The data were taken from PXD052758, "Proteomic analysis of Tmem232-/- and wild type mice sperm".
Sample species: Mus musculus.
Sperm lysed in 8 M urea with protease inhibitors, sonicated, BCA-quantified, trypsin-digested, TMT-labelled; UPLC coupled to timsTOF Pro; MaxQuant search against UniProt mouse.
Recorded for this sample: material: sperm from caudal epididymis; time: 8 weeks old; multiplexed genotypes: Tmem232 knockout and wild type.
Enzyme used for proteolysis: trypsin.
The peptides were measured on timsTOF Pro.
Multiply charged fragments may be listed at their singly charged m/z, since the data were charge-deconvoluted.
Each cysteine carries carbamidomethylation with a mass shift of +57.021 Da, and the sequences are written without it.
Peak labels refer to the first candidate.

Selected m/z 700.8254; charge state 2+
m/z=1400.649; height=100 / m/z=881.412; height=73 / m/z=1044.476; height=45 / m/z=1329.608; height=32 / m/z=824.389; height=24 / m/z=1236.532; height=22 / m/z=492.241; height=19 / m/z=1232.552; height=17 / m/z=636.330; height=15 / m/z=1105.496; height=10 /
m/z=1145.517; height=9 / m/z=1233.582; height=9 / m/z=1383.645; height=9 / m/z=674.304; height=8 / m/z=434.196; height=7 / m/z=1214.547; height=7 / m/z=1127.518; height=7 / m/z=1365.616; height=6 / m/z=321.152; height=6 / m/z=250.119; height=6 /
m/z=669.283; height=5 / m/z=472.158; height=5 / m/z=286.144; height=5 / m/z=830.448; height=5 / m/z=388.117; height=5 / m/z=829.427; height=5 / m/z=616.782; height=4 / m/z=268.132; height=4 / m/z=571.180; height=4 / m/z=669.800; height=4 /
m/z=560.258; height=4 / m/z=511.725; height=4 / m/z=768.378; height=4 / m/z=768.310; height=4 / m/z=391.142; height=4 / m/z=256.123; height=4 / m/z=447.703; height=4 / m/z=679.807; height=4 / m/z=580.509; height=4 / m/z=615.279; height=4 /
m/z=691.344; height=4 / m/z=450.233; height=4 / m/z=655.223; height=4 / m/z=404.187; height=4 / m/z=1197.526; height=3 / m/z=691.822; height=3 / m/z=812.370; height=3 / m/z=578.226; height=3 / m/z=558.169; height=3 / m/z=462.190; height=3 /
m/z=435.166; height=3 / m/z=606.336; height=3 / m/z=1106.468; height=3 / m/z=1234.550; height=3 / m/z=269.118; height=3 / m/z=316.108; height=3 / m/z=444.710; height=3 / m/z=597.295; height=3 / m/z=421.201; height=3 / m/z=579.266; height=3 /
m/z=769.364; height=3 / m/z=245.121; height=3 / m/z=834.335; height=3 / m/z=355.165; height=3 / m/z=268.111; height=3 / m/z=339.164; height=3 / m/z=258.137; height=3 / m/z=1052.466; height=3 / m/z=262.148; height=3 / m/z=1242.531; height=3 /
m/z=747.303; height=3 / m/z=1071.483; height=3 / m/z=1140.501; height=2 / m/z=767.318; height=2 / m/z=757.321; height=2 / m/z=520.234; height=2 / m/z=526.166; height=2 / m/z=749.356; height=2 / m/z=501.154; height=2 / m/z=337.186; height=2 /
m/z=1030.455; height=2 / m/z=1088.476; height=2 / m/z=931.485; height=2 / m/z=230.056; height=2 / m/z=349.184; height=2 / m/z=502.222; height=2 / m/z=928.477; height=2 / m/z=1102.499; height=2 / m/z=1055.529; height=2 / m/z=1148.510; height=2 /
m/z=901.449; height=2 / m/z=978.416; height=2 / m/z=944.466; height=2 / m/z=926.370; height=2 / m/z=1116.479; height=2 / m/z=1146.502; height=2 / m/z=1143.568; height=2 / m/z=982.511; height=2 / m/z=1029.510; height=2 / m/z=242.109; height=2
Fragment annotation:
* 262.15 = y2+
* 349.18 = y3+
* 450.23 = y4+
* 636.33 = y6+
* 824.39 = y8+
* 881.41 = y9+
* 1044.48 = y10+
* 1145.52 = y11+
* 1232.55 = y12+
* 616.78 = y12++
* 1329.61 = y13+
* 520.23 = b5+
* 1052.47 = b11+
* 245.12 = y2-NH3+
* 749.36 = y7-H2O+
* 404.19 = y8-NH3++
* 1127.52 = y11-H2O+
* 1214.55 = y12-H2O+
* 339.16 = b4-H2O+
* 502.22 = b5-H2O+
* 747.30 = b8-H2O+
* 834.34 = b9-H2O+
* 492.24 = a5+
* 691.82 = p-H2O++
* 1400.65 = p+
Hits:
#1 APSTYGGMSVTSSR 0.99
Modifications: none | Molecular formula: C57H93N17O22S | Share of listed intensity explained: 58% | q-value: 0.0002 | From protein: Keratin, type I cytoskeletal 14 (Krt14, Q61781) | Residues: 38-51 | Species: Mus musculus | Precursor neutral mass: 1399.636 Da | Residues the ladder does not order: G7-M8, S9-V10, S13-R14